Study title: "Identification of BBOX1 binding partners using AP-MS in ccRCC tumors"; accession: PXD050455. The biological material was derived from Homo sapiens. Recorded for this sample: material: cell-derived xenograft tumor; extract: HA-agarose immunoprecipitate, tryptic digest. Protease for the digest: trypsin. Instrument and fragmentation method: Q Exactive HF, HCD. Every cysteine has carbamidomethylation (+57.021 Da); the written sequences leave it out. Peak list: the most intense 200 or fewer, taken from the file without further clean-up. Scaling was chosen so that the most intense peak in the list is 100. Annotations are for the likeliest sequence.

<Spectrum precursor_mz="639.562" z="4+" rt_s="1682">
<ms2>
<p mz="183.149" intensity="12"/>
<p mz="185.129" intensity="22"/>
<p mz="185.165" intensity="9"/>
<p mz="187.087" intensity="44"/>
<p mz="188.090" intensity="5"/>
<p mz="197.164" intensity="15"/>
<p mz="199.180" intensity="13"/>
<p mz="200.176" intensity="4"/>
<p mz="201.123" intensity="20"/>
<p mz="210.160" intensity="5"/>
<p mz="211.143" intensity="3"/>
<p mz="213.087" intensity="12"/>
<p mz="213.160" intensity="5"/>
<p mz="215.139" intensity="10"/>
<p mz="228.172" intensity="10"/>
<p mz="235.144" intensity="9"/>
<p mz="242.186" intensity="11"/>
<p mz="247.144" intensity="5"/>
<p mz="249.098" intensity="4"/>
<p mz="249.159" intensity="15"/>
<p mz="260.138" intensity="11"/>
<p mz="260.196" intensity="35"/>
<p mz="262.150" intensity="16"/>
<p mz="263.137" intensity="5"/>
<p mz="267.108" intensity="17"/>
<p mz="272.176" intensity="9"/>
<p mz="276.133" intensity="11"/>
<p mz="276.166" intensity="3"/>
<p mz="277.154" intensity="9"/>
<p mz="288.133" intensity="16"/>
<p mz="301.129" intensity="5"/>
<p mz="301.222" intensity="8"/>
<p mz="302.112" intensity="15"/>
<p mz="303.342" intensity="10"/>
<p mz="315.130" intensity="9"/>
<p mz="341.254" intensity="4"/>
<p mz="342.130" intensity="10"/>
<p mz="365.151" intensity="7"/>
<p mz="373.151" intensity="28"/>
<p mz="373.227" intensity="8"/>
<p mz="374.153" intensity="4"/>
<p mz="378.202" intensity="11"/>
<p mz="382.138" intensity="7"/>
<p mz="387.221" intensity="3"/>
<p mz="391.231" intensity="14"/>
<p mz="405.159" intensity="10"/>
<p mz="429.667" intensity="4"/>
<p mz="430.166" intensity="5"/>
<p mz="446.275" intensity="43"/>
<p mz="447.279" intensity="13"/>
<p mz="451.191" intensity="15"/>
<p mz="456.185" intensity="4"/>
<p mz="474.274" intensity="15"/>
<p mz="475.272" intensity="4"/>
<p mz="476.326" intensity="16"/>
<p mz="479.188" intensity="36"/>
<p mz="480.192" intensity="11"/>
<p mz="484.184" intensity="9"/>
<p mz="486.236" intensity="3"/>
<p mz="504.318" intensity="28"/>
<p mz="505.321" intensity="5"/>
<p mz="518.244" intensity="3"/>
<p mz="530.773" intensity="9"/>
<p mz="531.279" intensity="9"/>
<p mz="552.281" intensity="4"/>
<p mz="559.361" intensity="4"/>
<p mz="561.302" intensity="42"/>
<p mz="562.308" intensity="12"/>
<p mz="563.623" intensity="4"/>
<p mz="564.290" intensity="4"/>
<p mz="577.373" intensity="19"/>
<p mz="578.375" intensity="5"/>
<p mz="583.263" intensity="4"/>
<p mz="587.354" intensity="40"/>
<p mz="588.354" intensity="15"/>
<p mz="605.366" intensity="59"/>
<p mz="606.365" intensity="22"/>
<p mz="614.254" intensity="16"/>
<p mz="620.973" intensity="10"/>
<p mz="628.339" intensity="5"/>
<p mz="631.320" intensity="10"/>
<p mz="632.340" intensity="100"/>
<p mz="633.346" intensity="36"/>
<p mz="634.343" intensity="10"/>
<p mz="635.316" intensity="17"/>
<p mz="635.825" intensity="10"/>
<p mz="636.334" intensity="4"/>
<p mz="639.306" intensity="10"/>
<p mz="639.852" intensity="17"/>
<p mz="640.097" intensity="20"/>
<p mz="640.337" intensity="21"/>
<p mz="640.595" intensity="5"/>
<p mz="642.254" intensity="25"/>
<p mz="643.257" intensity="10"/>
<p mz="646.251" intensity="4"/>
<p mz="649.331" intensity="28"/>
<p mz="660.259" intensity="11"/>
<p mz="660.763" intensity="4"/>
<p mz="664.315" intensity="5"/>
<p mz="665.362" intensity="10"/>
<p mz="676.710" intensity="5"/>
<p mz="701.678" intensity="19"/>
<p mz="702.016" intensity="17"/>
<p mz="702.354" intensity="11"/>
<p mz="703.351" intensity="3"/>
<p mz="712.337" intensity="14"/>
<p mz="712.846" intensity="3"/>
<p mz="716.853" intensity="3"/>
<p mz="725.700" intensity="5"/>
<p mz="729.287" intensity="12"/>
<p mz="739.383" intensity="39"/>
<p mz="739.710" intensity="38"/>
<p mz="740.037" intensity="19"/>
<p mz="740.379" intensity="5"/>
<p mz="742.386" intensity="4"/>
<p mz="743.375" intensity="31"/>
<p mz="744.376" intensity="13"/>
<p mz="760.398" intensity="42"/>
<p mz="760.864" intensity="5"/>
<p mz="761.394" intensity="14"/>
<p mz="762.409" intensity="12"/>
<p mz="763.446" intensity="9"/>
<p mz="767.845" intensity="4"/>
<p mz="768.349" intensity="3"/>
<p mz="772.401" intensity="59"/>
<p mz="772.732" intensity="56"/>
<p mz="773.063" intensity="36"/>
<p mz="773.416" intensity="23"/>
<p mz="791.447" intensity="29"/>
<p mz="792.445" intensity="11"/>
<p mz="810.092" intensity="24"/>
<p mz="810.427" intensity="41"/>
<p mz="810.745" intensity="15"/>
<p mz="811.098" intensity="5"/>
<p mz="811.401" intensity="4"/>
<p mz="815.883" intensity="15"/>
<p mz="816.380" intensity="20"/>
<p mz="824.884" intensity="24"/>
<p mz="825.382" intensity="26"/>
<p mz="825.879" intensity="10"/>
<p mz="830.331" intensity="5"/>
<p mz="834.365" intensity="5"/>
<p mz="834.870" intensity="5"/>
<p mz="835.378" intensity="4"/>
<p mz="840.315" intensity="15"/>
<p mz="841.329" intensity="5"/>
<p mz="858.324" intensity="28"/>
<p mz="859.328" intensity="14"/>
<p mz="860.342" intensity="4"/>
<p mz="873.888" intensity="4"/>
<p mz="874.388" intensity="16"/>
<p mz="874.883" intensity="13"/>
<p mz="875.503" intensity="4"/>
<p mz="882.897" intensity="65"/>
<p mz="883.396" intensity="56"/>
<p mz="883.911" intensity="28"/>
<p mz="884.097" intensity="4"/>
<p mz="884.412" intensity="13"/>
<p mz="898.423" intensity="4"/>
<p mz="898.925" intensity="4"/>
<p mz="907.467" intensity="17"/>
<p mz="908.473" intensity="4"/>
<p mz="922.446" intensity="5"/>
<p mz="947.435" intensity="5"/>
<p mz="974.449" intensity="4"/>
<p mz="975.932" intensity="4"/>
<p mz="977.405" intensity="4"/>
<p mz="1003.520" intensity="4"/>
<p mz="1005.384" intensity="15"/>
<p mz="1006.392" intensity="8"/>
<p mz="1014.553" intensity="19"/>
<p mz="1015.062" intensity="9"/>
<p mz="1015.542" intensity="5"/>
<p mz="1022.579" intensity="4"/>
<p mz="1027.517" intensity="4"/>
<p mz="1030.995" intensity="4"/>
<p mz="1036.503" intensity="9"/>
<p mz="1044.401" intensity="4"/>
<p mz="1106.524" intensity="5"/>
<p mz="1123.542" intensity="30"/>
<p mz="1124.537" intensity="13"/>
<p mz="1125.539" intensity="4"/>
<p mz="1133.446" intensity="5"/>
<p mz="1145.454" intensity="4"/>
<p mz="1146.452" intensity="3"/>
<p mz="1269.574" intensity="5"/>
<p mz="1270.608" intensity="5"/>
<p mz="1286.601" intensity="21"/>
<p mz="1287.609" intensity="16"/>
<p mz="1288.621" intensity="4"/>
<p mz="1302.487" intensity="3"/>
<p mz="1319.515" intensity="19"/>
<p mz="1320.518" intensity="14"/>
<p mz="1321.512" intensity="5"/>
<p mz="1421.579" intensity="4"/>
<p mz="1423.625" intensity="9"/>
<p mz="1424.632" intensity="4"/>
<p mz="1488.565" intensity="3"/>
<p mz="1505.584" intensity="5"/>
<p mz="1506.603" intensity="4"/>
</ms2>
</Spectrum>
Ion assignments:
260.196  y2 +LK
446.275  y3 +W
561.302  y4 +D
632.340  y5 +A
760.398  y6 +Q
907.467  y7 +F
1036.503  y8 +E
1123.542  y9 +S
1286.601  y10 +Y
712.337  y11 2+ +H
518.244  y12 3+ +E
834.365  y13 2+ +D
882.897  y14 2+ +P
975.932  y15 2+ +W
228.172  b2 +KV
391.231  b3 +Y
504.318  b4 +I
605.366  b5 +T
791.447  b6 +W
1003.520  b8 +PD
635.316  b10 2+ +EH
716.853  b11 2+ +Y
824.884  b13 2+ +SE
898.423  b14 2+ +F
242.186  y2-H2O
742.386  y6-H2O
743.375  y6-NH3
1106.524  y9-NH3
1269.574  y10-NH3
767.845  y12-H2O 2+
873.888  y14-H2O 2+
874.388  y14-NH3 2+
210.160  b2-H2O
211.143  b2-NH3
373.227  b3-H2O
587.354  b5-H2O
387.221  b6-H2O 2+
815.883  b13-H2O 2+
816.380  b13-NH3 2+
200.176  a2
476.326  a4
577.373  a5
763.446  a6
213.087  internal-PD
215.139  internal-IT
235.144  internal-VY-CO
249.098  internal-EH-H2O
249.159  internal-YI-CO
260.138  internal-TW-CO
263.137  internal-VY
267.108  internal-EH
276.133  internal-FQ
277.154  internal-YI
288.133  internal-TW
301.129  internal-HY
302.112  internal-DW
315.130  internal-QAD
342.130  internal-PDE
373.151  internal-ADW
378.202  internal-YIT
382.138  internal-DEH
479.188  internal-PDEH
486.236  internal-ADWL
642.254  internal-PDEHY
729.287  internal-PDEHYS
374.153  internal-ADW iso1
447.279  y3 iso1
480.192  internal-PDEH iso1
505.321  b4 iso1
562.308  y4 iso1
578.375  a5 iso1
588.354  b5-H2O iso1
606.365  b5 iso1
633.346  y5 iso1
643.257  internal-PDEHY iso1
744.376  y6-NH3 iso1
761.394  y6 iso1
768.349  y12-H2O 2+ iso1
792.445  b6 iso1
825.382  b13 2+ iso1
825.879  b13 2+ iso2
834.870  y13 2+ iso1
835.378  y13 2+ iso2
874.883  y14-NH3 2+ iso1
883.396  y14 2+ iso1
898.925  b14 2+ iso1
908.473  y7 iso1
1124.537  y9 iso1
1125.539  y9 iso2
1287.609  y10 iso1
1288.621  y10 iso2
Proposed peptide: KVYITWPDEHYSEFQADWLK 0.99
Modified residues: none; Matched intensity: 54%; Backbone bonds with an ion: 17 of 19; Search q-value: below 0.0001; Taxon: Homo sapiens; Measured neutral mass: 2554.219 Da; Order not fixed by the main ion series: K1-V2, L19-K20